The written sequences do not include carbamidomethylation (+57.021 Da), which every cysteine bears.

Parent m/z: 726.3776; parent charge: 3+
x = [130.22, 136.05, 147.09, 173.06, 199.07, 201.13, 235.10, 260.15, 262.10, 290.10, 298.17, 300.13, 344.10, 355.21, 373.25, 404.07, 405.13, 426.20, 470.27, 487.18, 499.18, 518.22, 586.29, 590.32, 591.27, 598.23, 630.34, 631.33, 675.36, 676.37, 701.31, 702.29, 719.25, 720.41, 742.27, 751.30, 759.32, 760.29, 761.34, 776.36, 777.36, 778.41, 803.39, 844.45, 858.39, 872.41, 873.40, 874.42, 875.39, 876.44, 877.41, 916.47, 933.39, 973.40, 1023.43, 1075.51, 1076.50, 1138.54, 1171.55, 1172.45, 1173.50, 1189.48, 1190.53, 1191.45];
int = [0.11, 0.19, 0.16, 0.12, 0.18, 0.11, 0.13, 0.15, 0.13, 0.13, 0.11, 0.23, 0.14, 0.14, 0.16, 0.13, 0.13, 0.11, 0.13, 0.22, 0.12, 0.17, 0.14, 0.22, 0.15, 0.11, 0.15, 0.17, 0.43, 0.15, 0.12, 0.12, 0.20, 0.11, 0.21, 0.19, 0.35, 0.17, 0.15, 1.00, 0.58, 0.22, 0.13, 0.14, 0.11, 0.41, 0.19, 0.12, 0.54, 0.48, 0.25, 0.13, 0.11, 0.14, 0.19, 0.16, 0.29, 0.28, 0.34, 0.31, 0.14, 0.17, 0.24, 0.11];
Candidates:
1. KLLDCEITESIVGEGCILK (0.99)
PTMs: only the fixed ones; Theoretical neutral mass: 2176.1119 Da; Precursor mass error: -0.4 ppm; Explained intensity: 50%; Bonds covered: 15 of 18; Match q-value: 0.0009; Protein match: Glucose-1-phosphate adenylyltransferase (Tery_4395, Q10WJ1); Location: 299-317; Taxon: Trichodesmium erythraeum; Observed mass: 2176.111 Da
Peak assignments: y1 147.09, y2 260.15, b3 355.21, y3 373.25, b4 470.27, b8++ 487.18, b10-H2O++ 586.29, y5 590.32, b5 630.34, y6 719.25, y6 M+1 720.41, b6-NH3 742.27, b6 759.32, b6 M+1 760.29, y7 776.36, y7 M+1 777.36, a7 844.45, y8-NH3 858.39, b7 872.41, b7 M+1 873.40, y8 875.39, b8 973.40, y10 1075.51, b10-H2O 1171.55, b10-H2O M+1 1172.45, b10 1189.48

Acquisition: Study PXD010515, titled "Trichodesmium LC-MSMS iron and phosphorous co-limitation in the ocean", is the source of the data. Sample source (organism): Trichodesmium erythraeum IMS101. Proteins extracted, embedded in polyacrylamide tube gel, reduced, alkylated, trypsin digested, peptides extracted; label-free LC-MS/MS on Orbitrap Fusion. Experimental condition: strain: IMS101. The protease here was trypsin. The measurements were made on Orbitrap Fusion. Expect fragment mass errors of up to 0.5 m/z.